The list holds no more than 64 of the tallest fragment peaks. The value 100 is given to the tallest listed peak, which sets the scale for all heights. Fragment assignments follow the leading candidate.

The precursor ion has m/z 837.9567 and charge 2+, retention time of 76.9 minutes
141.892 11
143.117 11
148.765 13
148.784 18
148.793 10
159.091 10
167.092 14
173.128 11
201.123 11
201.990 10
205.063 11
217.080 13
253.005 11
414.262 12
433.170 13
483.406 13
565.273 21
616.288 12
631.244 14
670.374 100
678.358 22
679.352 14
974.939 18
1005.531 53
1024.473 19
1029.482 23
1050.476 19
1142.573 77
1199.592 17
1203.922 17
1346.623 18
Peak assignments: y6 670.374 | b4 565.273 | b5 +L 678.358 | b8 +VLD 1005.531 | a1 167.092
Possible identities:
1. [+57.0215]-HEQILVLDPPTDLK - 0.25
2. H[+57.0215]EQILVLDPPTDLK - 0.10
The fragments leave the site open.
Neutral mass: 1673.899 Da

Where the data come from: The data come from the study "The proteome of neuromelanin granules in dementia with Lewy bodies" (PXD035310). Organism(s): Homo sapiens. Digestion of the proteins employed trypsin. Peptides were fragmented with HCD and the spectra were recorded on Orbitrap Fusion Lumos.